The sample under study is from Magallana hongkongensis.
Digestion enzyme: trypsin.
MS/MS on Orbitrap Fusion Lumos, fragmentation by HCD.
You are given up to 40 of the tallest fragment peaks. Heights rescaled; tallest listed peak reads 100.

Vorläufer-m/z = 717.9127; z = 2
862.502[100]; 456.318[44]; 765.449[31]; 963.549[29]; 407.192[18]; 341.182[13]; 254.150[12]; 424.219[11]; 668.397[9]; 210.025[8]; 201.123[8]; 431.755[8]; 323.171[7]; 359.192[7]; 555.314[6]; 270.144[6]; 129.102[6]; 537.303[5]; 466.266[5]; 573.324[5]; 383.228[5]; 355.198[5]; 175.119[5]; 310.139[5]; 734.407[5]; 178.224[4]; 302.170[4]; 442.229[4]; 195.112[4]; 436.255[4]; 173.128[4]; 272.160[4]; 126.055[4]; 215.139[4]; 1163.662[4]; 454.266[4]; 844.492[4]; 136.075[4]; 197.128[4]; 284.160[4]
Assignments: y4 (456.318), y6 (668.397), y7 (765.449), y7++ (383.228), y8 (862.502), y8++ (431.755), y9 (963.549), y11 (1163.662), b3 (272.160), b4 (359.192), b6 (573.324), y1-H2O (129.102), y8-H2O (844.492), b3-H2O (254.150), b4-H2O (341.182), b5-H2O (454.266), b6-H2O (555.314), int SL-CO (173.128), int PP (195.112), int PV (197.128), int SL (201.123), int LT (215.139), int SLT-H2O (284.160), int SLT (302.170), int PPD (310.139), int PPPD (407.192)
Sequence: ASLSLTPPPDPVIK (0.99)
Modifications: none
Precursor mass error: -1.5 ppm
Matched intensity: 82%
Backbone bonds with an ion: 7 of 13
Precursor neutral mass: 1433.811 Da
Residues the ladder does not order: A1-L3, P9-D10, P11-K14